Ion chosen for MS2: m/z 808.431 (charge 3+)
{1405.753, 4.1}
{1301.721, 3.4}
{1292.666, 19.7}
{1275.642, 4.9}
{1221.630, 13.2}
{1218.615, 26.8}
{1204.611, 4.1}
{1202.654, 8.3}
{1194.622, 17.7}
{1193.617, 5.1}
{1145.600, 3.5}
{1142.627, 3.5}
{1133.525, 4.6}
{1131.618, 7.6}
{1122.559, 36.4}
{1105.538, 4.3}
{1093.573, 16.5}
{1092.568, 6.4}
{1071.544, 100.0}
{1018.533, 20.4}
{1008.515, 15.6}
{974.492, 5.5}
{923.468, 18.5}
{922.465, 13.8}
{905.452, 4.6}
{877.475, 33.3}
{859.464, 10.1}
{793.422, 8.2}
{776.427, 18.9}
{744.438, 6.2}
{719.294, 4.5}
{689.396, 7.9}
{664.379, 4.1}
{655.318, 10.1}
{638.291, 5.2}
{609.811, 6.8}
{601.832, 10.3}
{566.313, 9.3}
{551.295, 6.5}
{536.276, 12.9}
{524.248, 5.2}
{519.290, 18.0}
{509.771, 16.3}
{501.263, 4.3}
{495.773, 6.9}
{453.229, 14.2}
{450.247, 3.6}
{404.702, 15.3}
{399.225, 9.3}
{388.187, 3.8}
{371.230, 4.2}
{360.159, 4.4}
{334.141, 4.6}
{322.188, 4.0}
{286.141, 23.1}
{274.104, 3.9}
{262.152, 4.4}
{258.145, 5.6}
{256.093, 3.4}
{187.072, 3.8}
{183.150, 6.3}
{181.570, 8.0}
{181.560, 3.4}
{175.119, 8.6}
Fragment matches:
ion	m/z
y(1)+ +R	175.119
y(2)+ +S	262.152
y(5)+ +GSI	519.290
y(6)+ +K[Acetyl]	689.396
y(7)+ +S	776.427
y(8)+ +T	877.475
y(9)+ +M	1008.515
y(10)+ +N	1122.559
y(11)+ +V	1221.630
y(12)+ +A	1292.666
y(13)+ +I	1405.753
b(4)+	524.248
b(5)+ +N	638.291
b(6)++ +K[Acetyl]	404.702
b(7)+ +P	905.452
b(7)++	453.229
b(8)+ +L	1018.533
b(8)++	509.771
b(9)+ +I	1131.618
b(9)++	566.313
b(10)+ +A	1202.654
b(10)++	601.832
b(11)+ +V	1301.721
y(8)-H2O+	859.464
y(10)-NH3+	1105.538
y(11)-NH3+	1204.611
y(12)-NH3+	1275.642
internal SK[Acetyl]	258.145
Ranking:
* DTHK[Acetyl]NK[Acetyl]PLIAVNMTSK[Acetyl]GSISR (confidence 90%)
Calculated monoisotopic mass: 2422.2638 Da
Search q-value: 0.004
Source protein: Pentafunctional AROM polypeptide (ARO1, P08566)
Protein positions: 1246-1266
Taxon: Saccharomyces cerevisiae
Precursor neutral mass: 2422.271 Da
Stretches of unproven order: D1-K4, G17-I19

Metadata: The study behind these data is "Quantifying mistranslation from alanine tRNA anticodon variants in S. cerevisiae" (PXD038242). Source organism: Saccharomyces cerevisiae. The sample: material: cells; medium: medium lacking leucine and uracil. Cleaved with trypsin. Peptides were fragmented with HCD and the spectra were recorded on Orbitrap Eclipse.